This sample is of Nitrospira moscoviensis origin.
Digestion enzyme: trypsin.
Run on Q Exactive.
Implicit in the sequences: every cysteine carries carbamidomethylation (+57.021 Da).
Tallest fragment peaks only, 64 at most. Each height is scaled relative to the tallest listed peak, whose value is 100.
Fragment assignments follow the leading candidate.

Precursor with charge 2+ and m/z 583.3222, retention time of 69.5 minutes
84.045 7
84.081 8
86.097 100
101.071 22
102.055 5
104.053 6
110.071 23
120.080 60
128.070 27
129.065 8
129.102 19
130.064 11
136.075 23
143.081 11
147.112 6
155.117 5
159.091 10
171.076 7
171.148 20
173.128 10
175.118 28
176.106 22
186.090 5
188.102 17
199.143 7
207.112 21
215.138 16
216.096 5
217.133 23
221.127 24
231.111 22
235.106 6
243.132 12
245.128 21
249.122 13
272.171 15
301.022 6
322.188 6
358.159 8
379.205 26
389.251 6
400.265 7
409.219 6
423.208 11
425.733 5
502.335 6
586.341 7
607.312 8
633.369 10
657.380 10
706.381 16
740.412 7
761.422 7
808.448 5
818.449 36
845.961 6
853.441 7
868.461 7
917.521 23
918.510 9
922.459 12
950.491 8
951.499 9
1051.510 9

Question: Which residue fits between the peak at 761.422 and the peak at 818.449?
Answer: A gap of 57.027 fits glycine (G), residue mass 57.021.

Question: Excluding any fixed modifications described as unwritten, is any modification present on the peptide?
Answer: No.

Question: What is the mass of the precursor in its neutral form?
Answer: 1164.630 Da, which is the difference m/z − 1.00728 multiplied by 2.

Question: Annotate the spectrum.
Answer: imm(L/I) = 86.097 | imm(F) = 120.080 | y(7) = 818.449 | y(1) = 175.118 | a(2) = 221.127 | y(8) = 917.521 | b(2)-18 = 231.111 | imm(Q) = 101.071 | b(2) = 249.122 | y(5) = 633.369 | imm(Q-17) = 84.045 | y(6) = 761.422 | y(3) = 389.251 | imm(M) = 104.053 | y(4) = 502.335

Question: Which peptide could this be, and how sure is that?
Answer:
- FTVGQMLLTR (0.99)

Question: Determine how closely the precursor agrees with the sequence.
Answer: Error -2.3 ppm vs. calculated m/z 583.3235.

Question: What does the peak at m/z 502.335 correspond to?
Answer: The signal at m/z 502.335 is annotated y(4): the last 4 residues (LLTR), charge 1+.

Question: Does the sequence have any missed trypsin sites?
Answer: No.